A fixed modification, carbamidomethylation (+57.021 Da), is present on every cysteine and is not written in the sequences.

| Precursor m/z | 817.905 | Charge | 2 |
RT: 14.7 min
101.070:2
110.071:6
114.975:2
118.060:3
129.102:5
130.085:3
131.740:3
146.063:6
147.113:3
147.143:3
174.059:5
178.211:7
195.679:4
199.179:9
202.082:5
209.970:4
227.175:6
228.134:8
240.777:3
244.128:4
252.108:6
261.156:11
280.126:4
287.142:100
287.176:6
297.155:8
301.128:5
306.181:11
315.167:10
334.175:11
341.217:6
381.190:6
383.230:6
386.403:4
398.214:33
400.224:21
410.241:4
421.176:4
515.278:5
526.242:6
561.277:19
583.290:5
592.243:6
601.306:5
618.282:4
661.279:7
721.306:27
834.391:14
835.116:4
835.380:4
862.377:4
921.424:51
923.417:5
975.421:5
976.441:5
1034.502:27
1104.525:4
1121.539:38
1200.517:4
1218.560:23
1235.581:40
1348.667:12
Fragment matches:
y1 147.113
y2 261.156
y3 398.214
y4 561.277
y5 721.306
y6 834.391
y7 921.424
y8 1034.502
y9 1121.539
y10 1235.581
y11 1348.667
b1 174.059
b2 287.142
b3 400.224
b5 601.306
y1-18 129.102
y1-17 130.085
y2-17 244.128
y3-17 381.190
y10-17 1218.560
b5-18 583.290
a1 146.063
int. IL-28 199.179
int. NS 202.082
int. IL 227.175
int. LN 228.134
int. HN 252.108
int. LNS-18 297.155
int. YH 301.128
int. LNS 315.167
int. ILN 341.217
Imm-H 110.071
Top hit: [Acetyl]-MILNSLSLCYHNK (high, 99%)
Modified residues: acetylation on the N-terminus; Elemental formula: C71H115N19O21S2; Bonds covered: 12 of 12; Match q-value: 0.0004; Neutral mass: 1633.795 Da; Order not shown by the fragments: none

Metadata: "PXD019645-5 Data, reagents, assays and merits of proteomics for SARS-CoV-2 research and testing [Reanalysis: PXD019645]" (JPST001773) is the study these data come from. Cell lysate digested and fractionated offline (about 48 fractions); fractions analysed by LC-MS/MS on an Orbitrap Fusion Lumos, processed with MaxQuant. Enzymatic digestion was performed using trypsin. Data acquired on Orbitrap Fusion Lumos.